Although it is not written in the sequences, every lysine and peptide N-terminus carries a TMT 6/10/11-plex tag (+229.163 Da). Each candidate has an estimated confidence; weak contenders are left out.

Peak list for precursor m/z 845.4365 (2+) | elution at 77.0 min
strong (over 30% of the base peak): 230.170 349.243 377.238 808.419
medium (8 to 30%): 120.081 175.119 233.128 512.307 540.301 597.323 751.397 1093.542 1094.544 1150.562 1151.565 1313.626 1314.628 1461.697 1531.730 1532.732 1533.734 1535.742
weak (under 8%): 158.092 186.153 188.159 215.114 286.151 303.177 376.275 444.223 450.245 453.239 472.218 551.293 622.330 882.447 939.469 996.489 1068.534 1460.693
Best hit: FYGPGGPYATFAGR
Estimated probability: 0.99
Modifications: only the fixed ones
Error: +4.2 ppm
Share of listed intensity explained: 78%
Backbone bonds with an ion: 11 of 13
Species: Drosophila melanogaster
Stretches of unproven order: P7-Y8, A12-G13
Identified fragments: 230.170 is cleaved tag; 377.238 is b1; 808.419 is b6; 349.243 is a1; 1151.565 is y12 iso1; 1314.628 is y13 iso1; 540.301 is b2; 1150.562 is y12; 597.323 is b3; 1313.626 is y13; 1094.544 is y11 iso1; 1093.542 is y11; 175.119 is y1; 512.307 is a2; 120.081 is F immonium; 751.397 is b5; 882.447 is y8; 1068.534 is b8; 996.489 is y10; 158.092 is y1-17; 450.245 is y4; 286.151 is y3-17; 939.469 is y9; 215.114 is y2-17; 622.330 is y6; 303.177 is y3; 472.218 is internal-PGGPY; 551.293 is y5

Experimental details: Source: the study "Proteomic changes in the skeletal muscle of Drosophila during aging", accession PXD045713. Sample source (organism): Drosophila melanogaster. Sample details: run type: fraction series; strain: w1118; material: thorax (skeletal muscle), male; mixed conditions: age 1 week and 8 weeks; fraction: 10. Enzyme used for proteolysis: trypsin. Instrument: Orbitrap Fusion; fragmentation: HCD.